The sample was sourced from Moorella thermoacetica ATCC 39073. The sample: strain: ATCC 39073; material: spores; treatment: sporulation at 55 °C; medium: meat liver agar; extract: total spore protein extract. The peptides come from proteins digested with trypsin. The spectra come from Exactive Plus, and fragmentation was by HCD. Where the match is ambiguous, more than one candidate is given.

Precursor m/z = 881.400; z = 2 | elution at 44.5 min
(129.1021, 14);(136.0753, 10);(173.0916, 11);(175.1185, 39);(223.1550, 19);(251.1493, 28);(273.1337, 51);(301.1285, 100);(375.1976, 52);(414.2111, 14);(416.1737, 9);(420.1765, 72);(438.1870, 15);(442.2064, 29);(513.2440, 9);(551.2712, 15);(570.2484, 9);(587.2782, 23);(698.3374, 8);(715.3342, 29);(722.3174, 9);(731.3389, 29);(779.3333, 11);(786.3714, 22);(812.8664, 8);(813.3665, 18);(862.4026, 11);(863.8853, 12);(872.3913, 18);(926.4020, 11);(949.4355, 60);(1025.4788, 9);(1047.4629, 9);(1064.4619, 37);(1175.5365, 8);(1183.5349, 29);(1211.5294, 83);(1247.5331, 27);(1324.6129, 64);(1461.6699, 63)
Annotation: {"y1": 175.1185, "y3": 375.1976, "y5": 587.2782, "y7": 715.3342, "y8": 786.3714, "y9": 949.4355, "y10": 1064.4619, "y11": 1211.5294, "y12": 1324.6129, "y13": 1461.6699, "y13^2+": 731.3389, "y14^2+": 812.8664, "b2": 301.1285, "b3": 438.1870, "b4": 551.2712, "b5": 698.3374, "b6": 813.3665, "b8": 1047.4629, "y5-17": 570.2484, "b3-18": 420.1765, "a2": 273.1337, "prec-18^2+": 872.3913, "HL-28 internal": 223.1550, "HL internal": 251.1493, "YHL internal": 414.2111, "HLFD internal": 513.2440, "Y immonium": 136.0753}
Peptide: HYHLFDYAGAPDAER (0.99)
Chemical formula: C80H108N22O24
Calculated mass: 1760.7907 Da
Explained intensity: 83%
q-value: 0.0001
Precursor neutral mass: 1760.785 Da
Order taken from the database: G9-A10, P11-D12, A13-E14